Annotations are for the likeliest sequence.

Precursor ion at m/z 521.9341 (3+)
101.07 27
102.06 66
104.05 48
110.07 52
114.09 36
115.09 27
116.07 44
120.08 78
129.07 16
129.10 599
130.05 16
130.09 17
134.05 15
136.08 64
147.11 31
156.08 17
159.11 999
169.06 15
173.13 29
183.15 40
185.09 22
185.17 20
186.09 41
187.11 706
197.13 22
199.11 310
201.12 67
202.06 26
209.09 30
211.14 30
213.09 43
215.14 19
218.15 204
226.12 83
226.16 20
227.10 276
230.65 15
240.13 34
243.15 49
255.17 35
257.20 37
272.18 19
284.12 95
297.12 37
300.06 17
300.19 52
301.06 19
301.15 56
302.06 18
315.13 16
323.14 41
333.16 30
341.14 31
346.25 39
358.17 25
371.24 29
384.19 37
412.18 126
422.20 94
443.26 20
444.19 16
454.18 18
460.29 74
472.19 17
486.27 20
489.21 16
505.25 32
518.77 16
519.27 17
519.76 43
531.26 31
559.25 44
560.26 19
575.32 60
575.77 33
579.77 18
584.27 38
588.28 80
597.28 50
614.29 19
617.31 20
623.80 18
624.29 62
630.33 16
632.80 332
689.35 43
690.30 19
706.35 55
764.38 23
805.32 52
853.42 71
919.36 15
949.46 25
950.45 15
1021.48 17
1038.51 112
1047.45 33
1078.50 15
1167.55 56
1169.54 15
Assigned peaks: 218.15 = y2+ +KA, 346.25 = y3+ +K, 460.29 = y4+ +N, 230.65 = y4++, 575.32 = y5+ +D, 706.35 = y6+ +M, 853.42 = y7+ +F, 1038.51 = y9+ +GQ, 519.76 = y9++, 1167.55 = y10+ +E, 584.27 = y10++, 632.80 = y11++ +P, 422.20 = y11+++, 689.35 = y12++ +I, 187.11 = b2+ +SV, 300.19 = b3+ +I, 201.12 = y2-NH3+, 443.26 = y4-NH3+, 1021.48 = y9-NH3+, 623.80 = y11-H2O++, 624.29 = y11-NH3++, 159.11 = a2+, 183.15 = internal-IP-CO, 186.09 = internal-GQ, 199.11 = internal-PE-CO, 209.09 = internal-PE-H2O, 211.14 = internal-IP, 227.10 = internal-PE, 243.15 = internal-NK, 257.20 = internal-KK, 284.12 = internal-PEG, 297.12 = internal-EGQ-H2O, 315.13 = internal-EGQ, 333.16 = internal-GQF, 358.17 = internal-DNK, 371.24 = internal-NKK, 412.18 = internal-PEGQ, 486.27 = internal-DNKK, 489.21 = internal-MDNK, 101.07 = imm Q, 102.06 = imm E, 104.05 = imm M, 120.08 = imm F
ID: SVIPEGQFMDNKKA (very strong)
Modifications: none; Chemical formula: C68H110N18O22S; Calculated mass: 1562.7763 Da; Precursor mass error: +2.7 ppm; Share of listed intensity explained: 68%; Bonds covered: 10 of 13; Precursor neutral mass: 1562.780 Da; Residues whose order the peaks leave open: S1-V2, G6-Q7, K13-A14

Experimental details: The biological source of the sample is Siniperca chuatsi. Fish homogenised in 0.01 M HCl, ethanol precipitation of protein, desalting, lyophilisation, Oasis HLB and MCX cleanup; Easy-nLC 1200 C18 90 min gradient, Q Exactive HF-X positive mode, m/z 350-1500, data-dependent top-20 MS/MS. Conditions of this sample: material: fermented fish (Chouguiyu); treatment: spontaneous fermentation; time: 8 days fermentation; extract: peptide extract (0.01 M HCl, ethanol deproteinised). Take into account that no protease digestion was applied to these peptides. The technique used to fragment the peptides was HCD.